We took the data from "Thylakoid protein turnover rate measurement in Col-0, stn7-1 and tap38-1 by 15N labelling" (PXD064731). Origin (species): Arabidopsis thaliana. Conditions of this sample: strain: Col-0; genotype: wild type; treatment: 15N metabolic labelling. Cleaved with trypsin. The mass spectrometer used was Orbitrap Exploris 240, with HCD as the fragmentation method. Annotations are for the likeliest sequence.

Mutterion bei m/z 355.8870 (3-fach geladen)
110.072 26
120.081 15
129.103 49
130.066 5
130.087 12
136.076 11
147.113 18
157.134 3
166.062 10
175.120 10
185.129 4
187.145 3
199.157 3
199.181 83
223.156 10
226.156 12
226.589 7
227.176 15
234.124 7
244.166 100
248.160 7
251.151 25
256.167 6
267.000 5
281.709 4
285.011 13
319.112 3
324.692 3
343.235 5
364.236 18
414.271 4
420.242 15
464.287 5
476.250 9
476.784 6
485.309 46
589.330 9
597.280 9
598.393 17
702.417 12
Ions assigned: 110.07 imm(H), 129.10 y1-H2O, 130.09 y1-NH3, 147.11 y1, 199.18 a2, 227.18 b2, 248.16 y2, 364.24 b3, 420.24 y7^2, 476.25 y4, 476.78 y8^2, 589.33 y5, 702.42 y6
Top hit: LLHIINNTK [favoured, 70%]; or LHLLNNLTK [outside chance, 30%]
More than one peptide fits the precursor and some of the fragments.
Measured neutral mass: 1064.639 Da